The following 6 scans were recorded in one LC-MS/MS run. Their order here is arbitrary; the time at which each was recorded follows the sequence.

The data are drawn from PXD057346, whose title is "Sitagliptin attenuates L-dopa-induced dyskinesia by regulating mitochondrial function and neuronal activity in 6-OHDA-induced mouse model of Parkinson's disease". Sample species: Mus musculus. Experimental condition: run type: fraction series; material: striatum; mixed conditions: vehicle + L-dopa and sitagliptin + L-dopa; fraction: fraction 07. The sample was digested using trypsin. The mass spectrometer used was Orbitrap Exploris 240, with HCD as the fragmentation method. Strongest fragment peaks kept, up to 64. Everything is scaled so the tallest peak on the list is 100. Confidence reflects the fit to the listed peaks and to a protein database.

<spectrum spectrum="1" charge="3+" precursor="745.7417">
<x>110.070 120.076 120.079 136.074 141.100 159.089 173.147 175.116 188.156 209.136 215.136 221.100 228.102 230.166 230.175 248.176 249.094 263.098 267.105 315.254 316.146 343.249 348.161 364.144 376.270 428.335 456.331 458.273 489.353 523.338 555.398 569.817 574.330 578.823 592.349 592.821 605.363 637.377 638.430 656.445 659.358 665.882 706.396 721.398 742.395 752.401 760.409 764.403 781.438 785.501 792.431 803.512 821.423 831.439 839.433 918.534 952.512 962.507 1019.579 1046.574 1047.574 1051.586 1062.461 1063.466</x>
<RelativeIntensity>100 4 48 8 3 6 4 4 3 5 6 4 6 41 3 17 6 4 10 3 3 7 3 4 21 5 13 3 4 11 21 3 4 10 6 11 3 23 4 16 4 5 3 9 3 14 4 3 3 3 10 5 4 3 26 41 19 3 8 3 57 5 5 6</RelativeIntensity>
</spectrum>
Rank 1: (+229.16)-LIVTFDEHVISN(+0.98)NFK(+229.16) (confidence 99%)
Identified fragments:
imm. H 110.070
b7 1047.574
imm. F 120.079
b6 918.534
intact tag 230.166
y5 839.433
y3 637.377
b3 555.398
y1 376.270
y6 952.512
b4 656.445
y4 752.401
b2 456.331
b8(2+) 592.821
y2 523.338
internal EH 267.105
a7 1019.579
b1 343.249
internal EH-H2O 249.094
b5 803.512
a2 428.335
y7 1051.586
y5-H2O 821.423
b4-H2O 638.430
internal FD 263.098
internal TFD 364.144
b5-H2O 785.501
a1 315.254
internal ISN(+0.98) 316.146
tR = 90.7 min

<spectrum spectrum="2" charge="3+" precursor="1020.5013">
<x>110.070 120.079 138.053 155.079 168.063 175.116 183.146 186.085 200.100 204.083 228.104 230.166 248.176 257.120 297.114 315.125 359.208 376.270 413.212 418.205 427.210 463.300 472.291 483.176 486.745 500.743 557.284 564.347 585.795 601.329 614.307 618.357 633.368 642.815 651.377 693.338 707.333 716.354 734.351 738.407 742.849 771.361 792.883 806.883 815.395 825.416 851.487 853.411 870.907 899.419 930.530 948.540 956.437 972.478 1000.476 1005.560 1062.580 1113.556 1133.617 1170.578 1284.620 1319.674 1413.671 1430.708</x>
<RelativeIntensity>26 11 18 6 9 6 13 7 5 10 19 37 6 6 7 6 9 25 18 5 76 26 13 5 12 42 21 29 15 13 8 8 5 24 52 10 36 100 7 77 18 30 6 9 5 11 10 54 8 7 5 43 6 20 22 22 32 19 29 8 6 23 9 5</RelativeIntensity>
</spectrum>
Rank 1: (+229.16)-ELEN(+0.98)HFLGGGEAGAQGEAGGPLSSTSK(+229.16) (confidence 99%)
Identified fragments:
b4 716.354
y5 738.407
b5(2+) 427.210
b5 853.411
y4 651.377
y7 948.540
b6(2+) 500.743
intact tag 230.166
b11(2+) 707.333
y9 1062.580
b13(2+) 771.361
y10 1133.617
y3 564.347
y2 463.300
imm. H 110.070
y1 376.270
b10(2+) 642.815
y12 1319.674
b6 1000.476
y8 1005.560
b7(2+) 557.284
a6 972.478
b7 1113.556
b12(2+) 742.849
b8(2+) 585.795
b3 601.329
b2 472.291
imm. F 120.079
a5 825.416
y6 851.487
b14(2+) 806.883
b11 1413.671
b1 359.208
b9(2+) 614.307
b8 1170.578
b15(2+) 870.907
b16(2+) 899.419
internal QG 186.085
internal QGE-H2O 297.114
internal QGE 315.125
b10 1284.620
internal GP 155.079
internal GAQ 257.120
internal AQ 200.100
b5-H2O(2+) 418.205
y4-H2O 633.368
y7-H2O 930.530
y13-NH3 1430.708
tR = 65.2 min

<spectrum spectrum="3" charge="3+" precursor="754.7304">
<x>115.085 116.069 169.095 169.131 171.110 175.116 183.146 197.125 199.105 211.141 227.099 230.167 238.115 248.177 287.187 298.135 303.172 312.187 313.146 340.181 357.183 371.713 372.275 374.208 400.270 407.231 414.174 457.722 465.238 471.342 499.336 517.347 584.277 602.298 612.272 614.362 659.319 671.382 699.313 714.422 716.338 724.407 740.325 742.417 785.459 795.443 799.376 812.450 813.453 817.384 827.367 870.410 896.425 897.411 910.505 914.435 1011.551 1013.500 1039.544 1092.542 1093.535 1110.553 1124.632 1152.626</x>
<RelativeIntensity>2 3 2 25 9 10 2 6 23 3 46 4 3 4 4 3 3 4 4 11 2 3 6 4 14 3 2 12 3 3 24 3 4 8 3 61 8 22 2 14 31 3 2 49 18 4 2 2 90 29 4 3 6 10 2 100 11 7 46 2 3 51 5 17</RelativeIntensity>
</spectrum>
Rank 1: (+229.16)-GIVN(+0.98)GAAPELPVPTGGPMAGAR (confidence 99%)
Identified fragments:
y10 914.435
b7 813.453
b4 614.362
y12 1110.553
b6 742.417
b9 1039.544
internal PE 227.099
y8 716.338
y9 817.384
internal PV-CO 169.131
b3 499.336
internal PT 199.105
b5 671.382
a7 785.459
b10 1152.626
b2 400.270
a6 714.422
y10(2+) 457.722
a9 1011.551
internal PEL 340.181
y10-NH3 897.411
y1 175.116
internal PT-CO 171.110
y6 602.298
y7 659.319
y11 1013.500
y10-H2O 896.425
internal PV 197.125
a2 372.275
a10 1124.632
intact tag 230.167
internal PTGG 313.146
b1 287.187
y4 374.208
b7-H2O 795.443
a3 471.342
internal APE 298.135
y12-NH3 1093.535
y3 303.172
internal LP 211.141
b6-H2O 724.407
y4-NH3 357.183
internal AP 169.095
y9-H2O 799.376
y12-H2O 1092.542
y8-NH3 699.313
b8 910.505
internal LP-CO 183.146
tR = 87.2 min

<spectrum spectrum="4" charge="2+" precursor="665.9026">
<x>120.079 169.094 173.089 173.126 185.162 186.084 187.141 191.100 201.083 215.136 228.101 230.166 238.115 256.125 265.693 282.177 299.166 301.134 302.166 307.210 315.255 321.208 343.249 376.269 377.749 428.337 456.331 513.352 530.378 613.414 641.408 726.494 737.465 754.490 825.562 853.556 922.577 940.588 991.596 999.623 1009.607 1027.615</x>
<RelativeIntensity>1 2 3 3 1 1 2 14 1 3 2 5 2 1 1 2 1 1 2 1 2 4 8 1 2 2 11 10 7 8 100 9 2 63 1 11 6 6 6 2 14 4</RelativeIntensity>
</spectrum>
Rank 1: (+229.16)-LIGQIVSSITA (confidence 99%)
Identified fragments:
b4 641.408
b5 754.490
y2 191.100
b8-H2O 1009.607
b6 853.556
b2 456.331
b3 513.352
a5 726.494
a4 613.414
b1 343.249
b7 940.588
b7-H2O 922.577
intact tag 230.166
b8 1027.615
internal IT 215.136
y2-H2O 173.089
a8 999.623
a1 315.255
internal IT-CO 187.141
b5-NH3 737.465
a2 428.337
internal SIT 302.166
internal IGQ 299.166
internal GQ 186.084
a6 825.562
tR = 115.0 min

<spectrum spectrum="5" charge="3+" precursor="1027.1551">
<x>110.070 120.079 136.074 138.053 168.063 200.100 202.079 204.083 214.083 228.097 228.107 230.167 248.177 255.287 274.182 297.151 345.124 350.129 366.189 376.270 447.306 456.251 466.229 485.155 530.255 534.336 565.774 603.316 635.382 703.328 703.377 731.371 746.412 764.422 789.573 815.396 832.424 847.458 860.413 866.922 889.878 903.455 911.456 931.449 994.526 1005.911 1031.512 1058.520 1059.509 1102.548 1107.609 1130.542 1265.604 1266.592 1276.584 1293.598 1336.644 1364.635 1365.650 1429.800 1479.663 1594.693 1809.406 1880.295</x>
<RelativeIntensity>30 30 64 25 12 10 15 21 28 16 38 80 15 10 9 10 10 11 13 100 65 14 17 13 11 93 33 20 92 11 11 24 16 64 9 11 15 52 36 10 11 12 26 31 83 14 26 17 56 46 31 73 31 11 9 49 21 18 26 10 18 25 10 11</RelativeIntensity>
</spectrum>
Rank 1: RAVEFQEAQAYADDNSLLFM(+15.99)ETSAK(+229.16) (confidence 99%)
Identified fragments:
y1 376.270
y3 534.336
y4 635.382
y7-CH4SO 994.526
intact tag 230.167
b10 1130.542
y2 447.306
y5 764.422
imm. Y 136.074
b9 1059.509
y6-CH4SO 847.458
b11 1293.598
a10 1102.548
b7 860.413
b10(2+) 565.774
y8-CH4SO 1107.609
a11 1265.604
b8 931.449
imm. F 120.079
y6 911.456
a9 1031.512
b14 1594.693
b6 731.371
a12 1336.644
b5 603.316
b12 1364.635
b13 1479.663
y7 1058.520
b8(2+) 466.229
y5-H2O 746.412
internal NS 202.079
b4 456.251
b6(2+) 366.189
a8 903.455
a6 703.377
b16-NH3(2+) 889.878
b9(2+) 530.255
internal YAD 350.129
internal AQ 200.100
b11-NH3 1276.584
tR = 74.8 min

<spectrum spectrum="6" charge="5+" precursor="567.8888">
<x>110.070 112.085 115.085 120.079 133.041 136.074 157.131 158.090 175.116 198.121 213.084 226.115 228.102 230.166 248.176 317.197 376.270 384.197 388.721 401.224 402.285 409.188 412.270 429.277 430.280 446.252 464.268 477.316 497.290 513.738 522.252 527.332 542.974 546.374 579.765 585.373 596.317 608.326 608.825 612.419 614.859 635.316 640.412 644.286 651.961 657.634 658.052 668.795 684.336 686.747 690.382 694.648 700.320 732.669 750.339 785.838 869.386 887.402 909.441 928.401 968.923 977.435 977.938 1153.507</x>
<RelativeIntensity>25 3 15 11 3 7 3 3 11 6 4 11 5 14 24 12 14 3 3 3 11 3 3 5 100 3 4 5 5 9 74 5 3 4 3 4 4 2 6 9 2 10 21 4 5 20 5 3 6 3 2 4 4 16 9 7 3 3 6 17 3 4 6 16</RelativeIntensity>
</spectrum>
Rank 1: (+229.16)-SIPIPQPFRPADEDHRN(+0.98)QFGQR (confidence 95%)
Identified fragments:
b2 430.280
y8(2+) 522.252
imm. H 110.070
b4 640.412
y16(3+) 657.634
y18(3+) 732.669
intact tag 230.166
b1 317.197
internal PQ 226.115
a2 402.285
y1 175.116
imm. F 120.079
y5 635.316
y8-NH3(2+) 513.738
y6 750.339
a4 612.419
y13(2+) 785.838
y16-NH3(2+)+i 977.938
internal PQ-CO 198.121
internal PFRPAD 684.336
b3 527.332
y10(2+) 644.286
y16-NH3(2+) 977.435
y17(3+) 700.320
b2-H2O 412.270
internal PFR 401.224
y9(2+) 579.765
internal DHR 409.188
imm. R-NH3 112.085
y1-NH3 158.090
tR = 57.2 min